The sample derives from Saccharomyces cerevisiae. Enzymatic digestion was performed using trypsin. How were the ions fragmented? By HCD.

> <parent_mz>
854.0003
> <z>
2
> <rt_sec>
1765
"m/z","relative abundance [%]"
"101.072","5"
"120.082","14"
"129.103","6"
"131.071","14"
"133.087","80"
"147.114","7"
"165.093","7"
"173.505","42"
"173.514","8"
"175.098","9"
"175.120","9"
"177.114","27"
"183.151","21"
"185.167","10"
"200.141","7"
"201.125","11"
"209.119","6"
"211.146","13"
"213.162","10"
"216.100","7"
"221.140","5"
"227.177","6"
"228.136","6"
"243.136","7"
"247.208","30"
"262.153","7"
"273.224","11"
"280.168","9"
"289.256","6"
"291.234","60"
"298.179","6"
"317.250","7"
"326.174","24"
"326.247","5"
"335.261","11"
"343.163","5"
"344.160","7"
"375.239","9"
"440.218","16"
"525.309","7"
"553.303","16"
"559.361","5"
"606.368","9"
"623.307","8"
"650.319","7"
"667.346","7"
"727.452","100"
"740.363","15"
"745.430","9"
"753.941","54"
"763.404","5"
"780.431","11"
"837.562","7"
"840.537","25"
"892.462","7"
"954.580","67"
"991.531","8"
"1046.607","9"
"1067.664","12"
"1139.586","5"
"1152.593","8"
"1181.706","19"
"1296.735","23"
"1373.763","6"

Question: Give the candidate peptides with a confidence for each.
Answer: LSPLDNINLPAALLSR, 99%

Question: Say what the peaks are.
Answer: 175.120 (y1), 201.125 (b2), 262.153 (y2), 280.168 (b3-H2O), 298.179 (b3), 326.174 (internal-PLD), 343.163 (internal-LDN), 375.239 (y3), 440.218 (internal-PLDN), 553.303 (internal-PLDNI), 559.361 (y5), 623.307 (b6-NH3), 667.346 (internal-PLDNIN), 727.452 (y7), 745.430 (y14-NH3 2+), 753.941 (y14 2+), 840.537 (y8), 954.580 (y9), 1067.664 (y10), 1181.706 (y11), 1296.735 (y12)

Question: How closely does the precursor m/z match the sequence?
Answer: Calculated m/z: 853.9936; error: +7.8 ppm.

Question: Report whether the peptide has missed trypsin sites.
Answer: Zero.

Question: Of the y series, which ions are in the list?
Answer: y1, y2, y3, y5, y7, y8, y9, y10, y11, y12 and y14.

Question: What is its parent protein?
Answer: DNA replication licensing factor MCM7 (MCM7, P38132), residues 578 to 593.